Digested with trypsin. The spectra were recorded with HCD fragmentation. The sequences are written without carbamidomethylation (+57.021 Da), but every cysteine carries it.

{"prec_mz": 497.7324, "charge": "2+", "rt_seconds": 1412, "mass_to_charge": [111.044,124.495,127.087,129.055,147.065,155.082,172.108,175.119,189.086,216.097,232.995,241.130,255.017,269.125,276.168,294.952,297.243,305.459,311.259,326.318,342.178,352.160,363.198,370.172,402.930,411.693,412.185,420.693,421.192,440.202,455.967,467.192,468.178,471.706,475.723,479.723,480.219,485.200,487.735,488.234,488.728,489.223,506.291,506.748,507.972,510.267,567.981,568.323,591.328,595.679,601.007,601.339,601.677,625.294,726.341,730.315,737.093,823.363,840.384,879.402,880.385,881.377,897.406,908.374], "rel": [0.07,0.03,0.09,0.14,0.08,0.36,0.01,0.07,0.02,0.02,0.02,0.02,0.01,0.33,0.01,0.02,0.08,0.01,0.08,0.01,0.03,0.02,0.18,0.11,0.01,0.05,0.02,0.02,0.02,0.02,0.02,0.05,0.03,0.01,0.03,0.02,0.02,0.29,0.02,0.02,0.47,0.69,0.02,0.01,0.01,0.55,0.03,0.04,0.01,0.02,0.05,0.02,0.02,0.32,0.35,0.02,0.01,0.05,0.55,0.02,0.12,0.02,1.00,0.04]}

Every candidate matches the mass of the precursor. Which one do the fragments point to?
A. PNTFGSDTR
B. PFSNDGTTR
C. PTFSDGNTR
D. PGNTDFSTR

D - PGNTDFSTR.

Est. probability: 99%
Fragment matches: 127.087: a2, 155.082: b2, 175.119: y1, 189.086: internal-ST, 216.097: internal-NT, 241.130: a3, 269.125: b3, 276.168: y2, 342.178: a4, 352.160: b4-H2O, 363.198: y3, 370.172: b4, 411.693: y7-H2O^2, 412.185: y7-NH3^2, 420.693: y7^2, 421.192: y7^2+i, 440.202: y8-H2O^2, 467.192: b5-H2O, 485.200: b5, 488.728: precursor-H2O^2, 489.223: precursor-NH3^2, 510.267: y4, 625.294: y5, 726.341: y6, 823.363: y7-NH3, 840.384: y7, 879.402: y8-H2O, 880.385: y8-NH3, 897.406: y8